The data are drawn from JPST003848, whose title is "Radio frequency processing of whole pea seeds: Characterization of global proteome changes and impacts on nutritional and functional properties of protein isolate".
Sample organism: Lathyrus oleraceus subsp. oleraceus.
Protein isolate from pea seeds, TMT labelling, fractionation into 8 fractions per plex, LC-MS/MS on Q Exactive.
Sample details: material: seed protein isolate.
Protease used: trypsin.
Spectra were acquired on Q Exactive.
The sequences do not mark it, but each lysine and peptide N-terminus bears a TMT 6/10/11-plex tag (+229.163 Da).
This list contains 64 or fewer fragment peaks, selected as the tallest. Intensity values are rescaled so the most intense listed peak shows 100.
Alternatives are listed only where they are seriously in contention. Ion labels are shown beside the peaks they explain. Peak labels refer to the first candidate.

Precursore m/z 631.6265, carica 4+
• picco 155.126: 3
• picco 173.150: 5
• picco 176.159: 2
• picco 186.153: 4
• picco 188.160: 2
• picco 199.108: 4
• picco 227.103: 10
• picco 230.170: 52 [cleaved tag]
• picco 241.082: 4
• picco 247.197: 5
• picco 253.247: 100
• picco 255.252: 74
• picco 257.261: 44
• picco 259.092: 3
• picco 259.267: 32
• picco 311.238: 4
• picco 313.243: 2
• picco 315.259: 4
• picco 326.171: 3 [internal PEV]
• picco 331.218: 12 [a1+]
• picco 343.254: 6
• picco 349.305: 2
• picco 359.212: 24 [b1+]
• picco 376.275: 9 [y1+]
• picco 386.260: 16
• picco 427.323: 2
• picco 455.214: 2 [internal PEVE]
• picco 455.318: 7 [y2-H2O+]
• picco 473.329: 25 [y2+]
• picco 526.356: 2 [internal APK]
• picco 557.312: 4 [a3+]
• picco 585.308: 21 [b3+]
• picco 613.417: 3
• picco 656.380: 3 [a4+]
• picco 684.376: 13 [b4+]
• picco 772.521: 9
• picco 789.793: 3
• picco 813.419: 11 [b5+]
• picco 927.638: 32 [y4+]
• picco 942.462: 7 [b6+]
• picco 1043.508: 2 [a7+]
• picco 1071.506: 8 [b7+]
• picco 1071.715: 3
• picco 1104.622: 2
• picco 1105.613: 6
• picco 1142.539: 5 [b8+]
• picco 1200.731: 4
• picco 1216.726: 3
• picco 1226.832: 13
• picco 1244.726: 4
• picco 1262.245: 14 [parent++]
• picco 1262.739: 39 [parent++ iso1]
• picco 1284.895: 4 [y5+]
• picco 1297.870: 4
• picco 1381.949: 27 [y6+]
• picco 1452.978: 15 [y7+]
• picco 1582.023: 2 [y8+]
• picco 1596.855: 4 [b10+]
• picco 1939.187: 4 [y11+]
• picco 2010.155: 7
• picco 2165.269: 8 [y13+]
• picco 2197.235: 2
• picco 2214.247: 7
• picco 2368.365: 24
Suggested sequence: EPEVEEEAPKPKPK
Certainty: very strong, 99%
Alternatives: none
Precursor mass error: +0.1 ppm | Backbone bonds with an ion: 11 of 13 | Protein match: Elongation factor 1-gamma (KIW84_040009, A0A9D4X517) | Protein's organism: Pisum sativum | Measured neutral mass: 2522.477 Da | Order not shown by the fragments: P2-E3, P11-K12